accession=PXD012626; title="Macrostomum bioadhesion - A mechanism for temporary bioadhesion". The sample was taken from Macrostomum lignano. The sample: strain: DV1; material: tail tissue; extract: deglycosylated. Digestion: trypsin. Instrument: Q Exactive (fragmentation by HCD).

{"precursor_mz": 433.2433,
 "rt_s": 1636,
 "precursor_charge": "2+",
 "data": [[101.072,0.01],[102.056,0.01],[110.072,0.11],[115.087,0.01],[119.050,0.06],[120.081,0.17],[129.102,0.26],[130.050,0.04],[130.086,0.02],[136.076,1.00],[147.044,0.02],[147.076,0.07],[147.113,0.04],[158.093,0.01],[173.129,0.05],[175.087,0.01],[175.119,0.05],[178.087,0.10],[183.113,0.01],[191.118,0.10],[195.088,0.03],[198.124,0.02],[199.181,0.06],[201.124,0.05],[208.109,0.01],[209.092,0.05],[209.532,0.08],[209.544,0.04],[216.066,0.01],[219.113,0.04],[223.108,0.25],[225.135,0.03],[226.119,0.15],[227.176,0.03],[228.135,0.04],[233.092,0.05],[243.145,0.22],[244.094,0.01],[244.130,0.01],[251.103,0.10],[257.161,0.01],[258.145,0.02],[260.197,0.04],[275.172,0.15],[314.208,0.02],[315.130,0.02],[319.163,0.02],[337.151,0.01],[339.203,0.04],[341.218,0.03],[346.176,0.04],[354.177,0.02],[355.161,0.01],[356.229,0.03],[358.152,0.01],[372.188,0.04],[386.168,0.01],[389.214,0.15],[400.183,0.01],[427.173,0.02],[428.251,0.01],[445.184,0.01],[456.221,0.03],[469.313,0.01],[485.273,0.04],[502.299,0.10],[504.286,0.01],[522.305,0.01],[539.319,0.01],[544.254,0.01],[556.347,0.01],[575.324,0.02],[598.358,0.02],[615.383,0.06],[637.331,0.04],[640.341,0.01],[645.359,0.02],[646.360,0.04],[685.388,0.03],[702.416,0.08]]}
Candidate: YSLVLDR (tentative); or YSLVIDR (tentative)
Leucine and isoleucine cannot be told apart here.
Peak annotations (best match):
  136.076 imm. Y
  158.093 y1-NH3
  175.119 y1
  223.108 a2
  233.092 b2-H2O
  251.103 b2
  346.176 b3-H2O
  485.273 y4-NH3
  502.299 y4
  598.358 y5-NH3
  615.383 y5
  685.388 y6-NH3
  702.416 y6